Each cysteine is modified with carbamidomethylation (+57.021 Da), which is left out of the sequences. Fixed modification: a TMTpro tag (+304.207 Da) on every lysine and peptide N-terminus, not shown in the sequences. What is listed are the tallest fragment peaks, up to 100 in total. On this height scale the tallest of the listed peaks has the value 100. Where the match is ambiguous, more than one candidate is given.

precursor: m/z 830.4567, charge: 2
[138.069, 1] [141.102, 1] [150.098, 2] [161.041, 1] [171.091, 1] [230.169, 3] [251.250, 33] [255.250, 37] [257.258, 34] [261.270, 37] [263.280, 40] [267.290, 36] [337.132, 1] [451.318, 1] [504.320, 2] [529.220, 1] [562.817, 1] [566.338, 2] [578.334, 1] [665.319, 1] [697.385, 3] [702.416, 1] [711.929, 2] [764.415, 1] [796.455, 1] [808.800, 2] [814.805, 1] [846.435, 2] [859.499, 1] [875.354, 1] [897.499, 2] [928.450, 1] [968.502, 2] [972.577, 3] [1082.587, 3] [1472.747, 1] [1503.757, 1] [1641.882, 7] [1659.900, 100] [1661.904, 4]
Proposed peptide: CINATVMDK (0.90)
Molecular formula: C58[13C]14H124N14[15N]4O21S2; Calculated mass: 1658.8981 Da; Bonds covered: 6 of 8; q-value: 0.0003; Order not fixed by the main ion series: C1-I2, N3-A4
Fragment matches: 1659.900 (precursor); 697.385 (y3); 1082.587 (y7); 566.338 (y2); 897.499 (y5); 846.435 (b5-H2O); 451.318 (y1); 796.455 (y4); 578.334 (b2)

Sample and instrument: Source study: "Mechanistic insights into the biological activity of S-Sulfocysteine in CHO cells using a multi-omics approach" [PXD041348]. Material from Cricetulus griseus was analysed. Recorded for this sample: run type: fraction series; strain: CHO-K1 GS; material: cells; extract: tryptic peptides, high pH reversed-phase fraction; fraction: fraction 3. Proteins were digested with trypsin. Data were collected on timsTOF Pro.